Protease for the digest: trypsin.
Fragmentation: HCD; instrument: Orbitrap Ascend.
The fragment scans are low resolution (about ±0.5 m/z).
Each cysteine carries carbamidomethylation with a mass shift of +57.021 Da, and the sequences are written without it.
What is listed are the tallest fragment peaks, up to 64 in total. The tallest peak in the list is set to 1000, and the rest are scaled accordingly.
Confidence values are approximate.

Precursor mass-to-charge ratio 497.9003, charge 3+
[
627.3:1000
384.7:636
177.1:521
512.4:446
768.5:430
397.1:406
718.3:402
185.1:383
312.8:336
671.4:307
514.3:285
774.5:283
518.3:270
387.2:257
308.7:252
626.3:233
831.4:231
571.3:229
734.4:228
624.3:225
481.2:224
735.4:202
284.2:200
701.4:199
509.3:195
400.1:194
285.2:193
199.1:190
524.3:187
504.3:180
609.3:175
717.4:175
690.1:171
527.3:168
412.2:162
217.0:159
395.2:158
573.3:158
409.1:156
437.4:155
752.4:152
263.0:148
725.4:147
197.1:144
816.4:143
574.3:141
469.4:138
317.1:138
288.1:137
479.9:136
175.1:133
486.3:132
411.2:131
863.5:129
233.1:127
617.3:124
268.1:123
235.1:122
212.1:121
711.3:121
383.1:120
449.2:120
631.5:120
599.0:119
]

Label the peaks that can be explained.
{"185.1": "y1", "284.2": "y2", "397.1": "y3", "512.4": "y4", "627.3": "y5", "774.5": "y6", "831.4": "y7", "400.1": "b3", "718.3": "b6", "609.3": "y5-H2O"}

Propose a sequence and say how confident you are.
- FHDNFGFDDLVR[Label:13C(6)15N(4)] | 99%

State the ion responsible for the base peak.
The peak at m/z 627.3 is y5: the last 5 residues (DDLVR), charge 1+.

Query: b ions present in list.
b3 and b6.